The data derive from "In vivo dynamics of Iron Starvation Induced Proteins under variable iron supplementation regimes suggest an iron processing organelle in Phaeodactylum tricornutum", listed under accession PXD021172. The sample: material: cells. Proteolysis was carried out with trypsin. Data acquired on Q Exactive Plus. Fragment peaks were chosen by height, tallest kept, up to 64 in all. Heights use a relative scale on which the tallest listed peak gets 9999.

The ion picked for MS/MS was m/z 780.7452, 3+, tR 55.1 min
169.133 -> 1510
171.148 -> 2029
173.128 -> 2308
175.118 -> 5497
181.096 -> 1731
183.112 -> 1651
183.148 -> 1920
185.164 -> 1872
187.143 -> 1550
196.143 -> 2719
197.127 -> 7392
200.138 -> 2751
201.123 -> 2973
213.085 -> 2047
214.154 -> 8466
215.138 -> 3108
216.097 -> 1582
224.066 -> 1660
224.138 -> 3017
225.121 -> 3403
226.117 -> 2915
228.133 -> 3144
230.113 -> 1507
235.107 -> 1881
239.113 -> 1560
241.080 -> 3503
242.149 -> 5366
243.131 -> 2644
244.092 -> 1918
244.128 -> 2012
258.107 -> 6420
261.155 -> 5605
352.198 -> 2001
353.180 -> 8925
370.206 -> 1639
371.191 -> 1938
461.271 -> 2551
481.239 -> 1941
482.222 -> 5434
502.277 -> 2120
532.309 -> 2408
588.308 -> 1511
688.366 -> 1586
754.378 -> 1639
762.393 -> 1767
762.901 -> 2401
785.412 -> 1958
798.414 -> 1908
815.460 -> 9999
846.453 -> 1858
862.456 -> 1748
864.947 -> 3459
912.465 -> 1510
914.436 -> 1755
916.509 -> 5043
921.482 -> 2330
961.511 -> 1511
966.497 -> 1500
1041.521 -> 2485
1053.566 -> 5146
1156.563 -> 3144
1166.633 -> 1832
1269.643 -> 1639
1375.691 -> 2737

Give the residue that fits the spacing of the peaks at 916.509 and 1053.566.
The difference is 137.057, which corresponds to histidine (H), residue mass 137.059.

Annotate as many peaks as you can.
ion	m/z
y(2) +NK	261.155
y(4) +SL	461.271
y(5) +A	532.309
y(8) +PSV	815.460
y(9) +T	916.509
y(10) +H	1053.566
y(15)++	762.901
y(17)++ +GF	864.947
y(18)++ +L	921.482
b(2) +QL	242.149
b(3) +Q	370.206
y(2)-NH3	244.128
y(20)-NH3++	1041.521
b(2)-H2O	224.138
b(2)-NH3	225.121
b(3)-H2O	352.198
b(3)-NH3	353.180
b(4)-H2O	481.239
b(4)-NH3	482.222
b(7)-H2O	798.414
b(11)-H2O	1156.563
b(12)-H2O	1269.643
b(14)-H2O++	754.378
a(2)	214.154
int. SL-CO	173.128
int. SL-H2O	183.112
int. LN-CO	200.138
int. SL	201.123
int. EL-CO	215.138
int. LN	228.133
int. QE-CO	230.113
int. FS	235.107
int. HT	239.113
int. EL	243.131
int. QE	258.107
int. LQE	371.191

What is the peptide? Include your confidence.
QLQELGFSEAALHTPSVASLNK, almost certain, 99%

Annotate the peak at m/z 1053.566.
It is y(10) at m/z 1053.566: the last 10 residues (HTPSVASLNK), charge 1+.

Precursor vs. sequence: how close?
Computed m/z 780.7447, giving +0.7 ppm error.

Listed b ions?
b2 and b3.